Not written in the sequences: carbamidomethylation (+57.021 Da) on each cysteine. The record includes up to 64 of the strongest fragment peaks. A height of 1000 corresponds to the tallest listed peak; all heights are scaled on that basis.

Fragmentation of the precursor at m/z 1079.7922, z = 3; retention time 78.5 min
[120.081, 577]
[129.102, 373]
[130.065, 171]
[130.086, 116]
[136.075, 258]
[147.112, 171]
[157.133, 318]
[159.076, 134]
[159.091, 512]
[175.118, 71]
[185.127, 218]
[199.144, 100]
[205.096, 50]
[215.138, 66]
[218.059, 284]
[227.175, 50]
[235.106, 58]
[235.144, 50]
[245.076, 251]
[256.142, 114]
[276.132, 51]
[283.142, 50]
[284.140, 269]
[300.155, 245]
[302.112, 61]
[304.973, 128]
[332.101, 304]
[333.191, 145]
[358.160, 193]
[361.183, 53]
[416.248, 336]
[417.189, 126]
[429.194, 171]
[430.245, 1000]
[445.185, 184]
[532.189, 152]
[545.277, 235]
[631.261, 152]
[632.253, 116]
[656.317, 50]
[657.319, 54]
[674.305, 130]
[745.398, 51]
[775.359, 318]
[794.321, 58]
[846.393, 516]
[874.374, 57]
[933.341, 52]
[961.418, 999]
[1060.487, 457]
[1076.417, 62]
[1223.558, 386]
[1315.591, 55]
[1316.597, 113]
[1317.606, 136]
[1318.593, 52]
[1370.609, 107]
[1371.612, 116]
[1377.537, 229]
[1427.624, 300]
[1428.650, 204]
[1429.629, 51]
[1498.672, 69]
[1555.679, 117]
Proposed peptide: GCNIKGEDDSWDFGTGAGFYVN(deam)ATEDPWK
Match probability: 0.99
Mods: deamidation on N22
Theoretical neutral mass: 3236.3669 Da
Explained intensity: 72%
Protein match: S-formylglutathione hydrolase (Esd, Q9R0P3)
Protein positions: 87-115
Taxon: Mus musculus
Observed mass: 3236.355 Da
Explained peaks:
m/z 120.081: immonium F
m/z 129.102: y(1)-18
m/z 130.086: y(1)-17
m/z 136.075: immonium Y
m/z 147.112: y(1)
m/z 159.076: internal-GT
m/z 159.091: immonium W
m/z 205.096: internal-FG
m/z 218.059: b(2)
m/z 245.076: internal-ED
m/z 256.142: internal-PW-28
m/z 276.132: internal-AGF
m/z 284.140: internal-PW
m/z 302.112: internal-WD
m/z 332.101: b(3)
m/z 333.191: y(2)
m/z 417.189: a(4)
m/z 430.245: y(3)
m/z 445.185: b(4)
m/z 545.277: y(4)
m/z 674.305: y(5)
m/z 775.359: y(6)
m/z 846.393: y(7)
m/z 874.374: b(8)
m/z 961.418: y(8)
m/z 1060.487: y(9)
m/z 1076.417: b(10)
m/z 1223.558: y(10)
m/z 1370.609: y(11)
m/z 1371.612: y(11) 13C
m/z 1377.537: b(12)
m/z 1427.624: y(12)
m/z 1498.672: y(13)
m/z 1555.679: y(14)

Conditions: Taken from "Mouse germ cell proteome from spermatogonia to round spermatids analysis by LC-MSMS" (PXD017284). The sample comes from Mus musculus. Experimental condition: material: male germ cells; fraction: fraction 1. The protein sample was treated with trypsin for digestion. Tandem mass spectra were obtained on Q Exactive HF by means of HCD fragmentation.